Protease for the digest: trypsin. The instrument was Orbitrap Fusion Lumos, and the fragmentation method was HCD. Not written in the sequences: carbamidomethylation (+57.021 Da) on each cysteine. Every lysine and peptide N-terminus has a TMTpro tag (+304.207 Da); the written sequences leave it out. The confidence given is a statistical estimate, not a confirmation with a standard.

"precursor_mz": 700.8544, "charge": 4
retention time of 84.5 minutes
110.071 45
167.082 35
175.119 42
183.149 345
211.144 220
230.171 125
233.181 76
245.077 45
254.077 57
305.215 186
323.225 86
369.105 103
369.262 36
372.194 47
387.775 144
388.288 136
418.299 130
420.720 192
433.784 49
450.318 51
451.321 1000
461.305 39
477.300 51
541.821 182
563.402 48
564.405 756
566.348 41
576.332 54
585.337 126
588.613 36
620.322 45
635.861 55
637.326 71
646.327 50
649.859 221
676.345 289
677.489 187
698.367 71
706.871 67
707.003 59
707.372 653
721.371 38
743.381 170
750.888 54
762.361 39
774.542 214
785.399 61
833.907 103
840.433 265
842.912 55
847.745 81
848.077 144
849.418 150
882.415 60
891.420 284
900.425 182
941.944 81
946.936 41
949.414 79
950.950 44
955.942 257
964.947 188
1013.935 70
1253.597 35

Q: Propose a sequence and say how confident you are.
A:
  KESESEDSS(ph)DDEPLIK: 90%
  KESESEDS(ph)SDDEPLIK: 10%
Positional isomers that this scan does not fully resolve.

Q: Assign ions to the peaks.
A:
183.149 → int PL-28
211.144 → int PL
245.077 → int ED
305.215 → tag ion
369.262 → b1^2
387.775 → y4^2
433.784 → b2^2
451.321 → y1
477.300 → b3^2
541.821 → b4^2
564.405 → y2
576.332 → b5-18^2
585.337 → b5^2
649.859 → b6^2
677.489 → y3
698.367 → b7-18^2
707.372 → b7^2
750.888 → b8^2
774.542 → y4
785.399 → b9-98^2
842.912 → b10-98^2
900.425 → b11-98^2
949.414 → b11^2
964.947 → b12-98^2
1013.935 → b12^2